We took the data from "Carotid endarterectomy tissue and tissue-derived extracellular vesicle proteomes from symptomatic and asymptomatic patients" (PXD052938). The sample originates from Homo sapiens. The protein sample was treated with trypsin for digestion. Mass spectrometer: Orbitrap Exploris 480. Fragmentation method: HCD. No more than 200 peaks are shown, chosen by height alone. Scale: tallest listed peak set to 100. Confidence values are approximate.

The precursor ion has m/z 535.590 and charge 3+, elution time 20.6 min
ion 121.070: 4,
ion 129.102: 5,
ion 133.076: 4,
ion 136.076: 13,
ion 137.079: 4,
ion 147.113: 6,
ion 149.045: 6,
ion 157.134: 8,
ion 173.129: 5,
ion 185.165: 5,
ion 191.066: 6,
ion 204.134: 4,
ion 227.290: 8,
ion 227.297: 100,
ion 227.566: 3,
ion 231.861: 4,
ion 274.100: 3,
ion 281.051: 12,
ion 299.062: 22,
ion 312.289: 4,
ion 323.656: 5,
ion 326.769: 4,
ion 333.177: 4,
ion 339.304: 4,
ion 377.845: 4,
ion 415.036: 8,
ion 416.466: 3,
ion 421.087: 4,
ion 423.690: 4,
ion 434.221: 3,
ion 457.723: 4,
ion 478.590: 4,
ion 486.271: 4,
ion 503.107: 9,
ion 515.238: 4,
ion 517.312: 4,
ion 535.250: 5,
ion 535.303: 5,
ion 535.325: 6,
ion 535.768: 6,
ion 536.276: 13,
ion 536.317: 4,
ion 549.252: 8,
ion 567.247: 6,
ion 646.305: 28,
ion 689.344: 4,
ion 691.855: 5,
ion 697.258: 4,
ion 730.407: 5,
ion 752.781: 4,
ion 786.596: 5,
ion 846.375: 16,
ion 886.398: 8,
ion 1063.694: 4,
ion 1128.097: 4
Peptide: ERYGPNELPSEEGK 0.90
Chemical formula: C68H105N19O26
Matched intensity: 22%
Cleavages seen: 6 of 13
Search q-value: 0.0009
Source protein: Sarcoplasmic/endoplasmic reticulum calcium ATPase 3 (ATP2A3, Q93084)
Location: 34-47
Protein's organism: Homo sapiens
Neutral mass: 1603.748 Da
What each peak is:
| m/z | ion |
|---|---|
| 147.113 | y1 |
| 204.134 | y2 |
| 333.177 | y3 |
| 549.252 | y5 |
| 646.305 | y6 |
| 323.656 | y6^2 |
| 846.375 | b7 |
| 423.690 | b7^2 |
| 129.102 | y1-H2O |
| 136.076 | Y immonium |
| 137.079 | Y immonium+i |